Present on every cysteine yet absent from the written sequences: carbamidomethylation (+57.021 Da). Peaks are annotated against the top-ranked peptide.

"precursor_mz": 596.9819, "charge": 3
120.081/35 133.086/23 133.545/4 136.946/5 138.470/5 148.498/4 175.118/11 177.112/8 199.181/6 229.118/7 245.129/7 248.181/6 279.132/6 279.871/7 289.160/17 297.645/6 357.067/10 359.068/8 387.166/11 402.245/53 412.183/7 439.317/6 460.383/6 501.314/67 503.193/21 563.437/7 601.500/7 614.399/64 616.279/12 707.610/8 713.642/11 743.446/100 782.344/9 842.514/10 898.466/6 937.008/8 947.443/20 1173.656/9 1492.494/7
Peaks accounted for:
- imm. F, 120.081
- y_1, 175.118
- b_2, 229.118
- y_2, 289.160
- y_3, 402.245
- y_4, 501.314
- b_4, 503.193
- y_5, 614.399
- b_5, 616.279
- y_6, 743.446
- b_7-H2O, 782.344
- y_7, 842.514
- b_8, 947.443
- y_10, 1173.656
Potential peptides:
1. IDNCLPSFVELVLNR: firm
Modified residues: only the fixed ones
Chemical formula: C79H129N21O24S
Theoretical neutral mass: 1787.9240 Da
Precursor error: -0.1 ppm
Matched intensity: 70%
Bonds covered: 10 of 14
Observed mass: 1787.924 Da
Stretches of unproven order: I1-D2, N3-C4, P6-F8

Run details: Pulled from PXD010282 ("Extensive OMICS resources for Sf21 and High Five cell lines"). Organisms in this study: Spodoptera frugiperda and Trichoplusia ni. Recorded for this sample: strain: High Five; material: cells; extract: tryptic peptides, high pH reversed-phase prefractionated; method: MaxQuant Andromeda peak list, HCD FTMS. Proteolysis: trypsin. Where isotope peaks gave a fragment's charge, it was converted to its singly charged m/z.